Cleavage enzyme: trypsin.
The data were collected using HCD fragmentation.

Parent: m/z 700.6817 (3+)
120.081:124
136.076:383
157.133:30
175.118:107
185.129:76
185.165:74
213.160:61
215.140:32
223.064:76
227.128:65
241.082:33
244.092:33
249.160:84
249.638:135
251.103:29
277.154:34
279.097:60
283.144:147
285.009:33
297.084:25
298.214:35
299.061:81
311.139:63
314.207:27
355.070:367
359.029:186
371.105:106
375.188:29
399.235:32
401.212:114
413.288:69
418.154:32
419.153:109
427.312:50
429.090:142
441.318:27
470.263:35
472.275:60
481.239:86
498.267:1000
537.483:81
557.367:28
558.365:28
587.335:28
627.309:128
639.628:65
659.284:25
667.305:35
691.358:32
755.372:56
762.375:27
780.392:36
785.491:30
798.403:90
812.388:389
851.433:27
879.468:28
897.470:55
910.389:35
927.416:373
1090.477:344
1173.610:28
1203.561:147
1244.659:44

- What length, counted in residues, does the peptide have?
  18 amino acid residues.

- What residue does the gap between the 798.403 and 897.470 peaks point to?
  Peak-to-peak difference 99.067; matches valine (V), residue mass 99.068.

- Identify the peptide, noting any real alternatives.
  FYSSSLLVIYDGQEPPER (prob. 99%)

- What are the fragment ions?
  * 175.12 = y1
* 401.21 = y3
* 498.27 = y4
* 249.64 = y4^2+
* 627.31 = y5
* 755.37 = y6
* 812.39 = y7
* 927.42 = y8
* 1090.48 = y9
* 1203.56 = y10
* 311.14 = b2
* 798.40 = b7
* 897.47 = b8
* 1173.61 = b10
* 481.24 = y4-NH3
* 910.39 = y8-NH3
* 667.31 = b6-H2O
* 780.39 = b7-H2O
* 879.47 = b8-H2O
* 283.14 = a2
* 185.17 = int(LV-CO)
* 213.16 = int(LV)
* 249.16 = int(IY-CO)
* 251.10 = int(YS)
* 277.15 = int(IY)
* 279.10 = int(YD)
* 314.21 = int(SLL)
* 375.19 = int(SSSL)
* 120.08 = imm(F)
* 136.08 = imm(Y)

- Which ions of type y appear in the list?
  y1, y3, y4, y5, y6, y7, y8, y9 and y10.

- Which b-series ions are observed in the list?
  b2, b7, b8 and b10.